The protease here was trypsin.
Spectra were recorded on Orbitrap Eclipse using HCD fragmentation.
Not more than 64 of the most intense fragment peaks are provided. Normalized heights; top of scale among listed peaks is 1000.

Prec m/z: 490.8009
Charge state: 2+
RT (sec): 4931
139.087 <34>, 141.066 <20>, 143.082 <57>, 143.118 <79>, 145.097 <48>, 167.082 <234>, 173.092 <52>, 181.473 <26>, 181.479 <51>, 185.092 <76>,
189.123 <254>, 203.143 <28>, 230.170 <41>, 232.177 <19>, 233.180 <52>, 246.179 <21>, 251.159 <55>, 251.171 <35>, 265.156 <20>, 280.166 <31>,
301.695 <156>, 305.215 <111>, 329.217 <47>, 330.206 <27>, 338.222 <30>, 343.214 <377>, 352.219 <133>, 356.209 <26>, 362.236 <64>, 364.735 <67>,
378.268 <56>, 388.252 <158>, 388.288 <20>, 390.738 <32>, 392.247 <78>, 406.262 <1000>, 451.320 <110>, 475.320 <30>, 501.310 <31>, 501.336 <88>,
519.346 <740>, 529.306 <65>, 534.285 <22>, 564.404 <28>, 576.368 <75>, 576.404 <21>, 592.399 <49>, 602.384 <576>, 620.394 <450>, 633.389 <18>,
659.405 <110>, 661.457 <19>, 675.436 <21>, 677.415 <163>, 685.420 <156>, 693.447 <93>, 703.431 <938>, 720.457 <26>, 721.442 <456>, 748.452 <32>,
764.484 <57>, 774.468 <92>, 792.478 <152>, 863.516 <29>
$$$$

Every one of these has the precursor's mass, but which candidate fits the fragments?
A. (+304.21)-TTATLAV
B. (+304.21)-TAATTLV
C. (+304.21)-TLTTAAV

Option C: (+304.21)-TLTTAAV. Count of matched b and y ions: 4 for A, 2 for B and 7 for C.

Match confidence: very high, 98%
Explained peaks:
internal AA: 143.082
internal TA-CO: 145.097
internal TA: 173.092
y2: 189.123
whole tag: 305.215
a1: 378.268
b1: 406.262
b2-H2O: 501.336
b2: 519.346
a3: 592.399
b3-H2O: 602.384
b3: 620.394
a4: 693.447
b4-H2O: 703.431
b4: 721.442
a5: 764.484
b5-H2O: 774.468
b5: 792.478
b6: 863.516